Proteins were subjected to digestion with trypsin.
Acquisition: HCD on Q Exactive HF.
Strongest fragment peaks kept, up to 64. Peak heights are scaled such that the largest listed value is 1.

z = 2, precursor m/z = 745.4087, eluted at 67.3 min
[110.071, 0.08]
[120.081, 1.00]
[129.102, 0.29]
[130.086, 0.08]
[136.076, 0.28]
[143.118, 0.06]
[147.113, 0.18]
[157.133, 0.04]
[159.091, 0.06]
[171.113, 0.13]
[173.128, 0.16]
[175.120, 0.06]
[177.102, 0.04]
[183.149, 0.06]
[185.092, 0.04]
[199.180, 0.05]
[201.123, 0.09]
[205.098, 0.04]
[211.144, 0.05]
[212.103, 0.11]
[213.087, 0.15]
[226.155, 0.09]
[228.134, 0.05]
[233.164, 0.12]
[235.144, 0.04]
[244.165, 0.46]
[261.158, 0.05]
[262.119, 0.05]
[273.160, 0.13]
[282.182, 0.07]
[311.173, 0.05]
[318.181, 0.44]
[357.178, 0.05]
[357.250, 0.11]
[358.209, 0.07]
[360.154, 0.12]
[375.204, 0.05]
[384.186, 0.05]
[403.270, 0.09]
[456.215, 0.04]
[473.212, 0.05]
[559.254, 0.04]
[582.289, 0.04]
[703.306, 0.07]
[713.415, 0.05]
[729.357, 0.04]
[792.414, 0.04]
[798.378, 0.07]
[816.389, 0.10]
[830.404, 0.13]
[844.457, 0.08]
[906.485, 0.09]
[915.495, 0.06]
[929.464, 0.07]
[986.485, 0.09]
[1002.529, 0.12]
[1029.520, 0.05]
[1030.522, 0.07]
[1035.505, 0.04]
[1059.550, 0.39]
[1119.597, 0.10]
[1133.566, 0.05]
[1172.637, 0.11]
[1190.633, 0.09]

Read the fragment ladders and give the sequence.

Taking the precursor at m/z 745.4087 with its charge of 2+, we get a neutral mass of 1488.803 Da.

The y ions, taken from the C-terminus, build up from water plus a proton (19.018):
y1 147.113: +128.095 = K
y2 244.165: +97.052 = P
y3 357.250: +113.085 = L/I
y ion 713.415: +356.165 = a gap (residues unknown)
y ion 844.457: +131.042 = M
y ion 915.495: +71.038 = A
y ion 1002.529: +87.034 = S
y ion 1059.550: +57.021 = G
y ion 1172.637: +113.087 = L/I
From the final y ion to the whole peptide (MH+): 317.17 = a gap (residues unknown)

In the b series, reading runs from the N-terminus and begins at a proton (1.007):
b2 171.113: +170.106 = possibly A + V, or G + L/I (order not shown)
b3 318.181: +147.068 = F
b ion 1133.566: +815.385 = a gap (residues unknown)
The gap from the last b ion to the whole peptide (MH+, less water) is 338.23, which corresponds to a gap (residues unknown)

What the steps support is <gap 170.106>FLGSAM<gap 356.165>LPK; they leave the rest open. Any L could be I.

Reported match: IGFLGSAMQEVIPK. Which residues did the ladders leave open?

170.106 = IG (calculated 170.106)
356.165 = QEV (calculated 356.170)
The whole peptide comes to 1488.801 Da, against 1488.803 measured.

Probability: 0.99
Peaks accounted for: 147.113 [y1], 244.165 [y2], 357.250 [y3], 713.415 [y6], 844.457 [y7], 915.495 [y8], 1002.529 [y9], 1059.550 [y10], 1172.637 [y11], 171.113 [b2], 318.181 [b3], 1133.566 [b11], 129.102 [y1-H2O], 130.086 [y1-NH3], 226.155 [y2-H2O], 143.118 [a2], 177.102 [int(GF-CO)], 183.149 [int(IP-CO)], 205.098 [int(GF)], 211.144 [int(IP)], 233.164 [int(FL-CO)], 261.158 [int(FL)], 357.178 [int(QEV)], 375.204 [int(GFLG)], 120.081 [immonium F]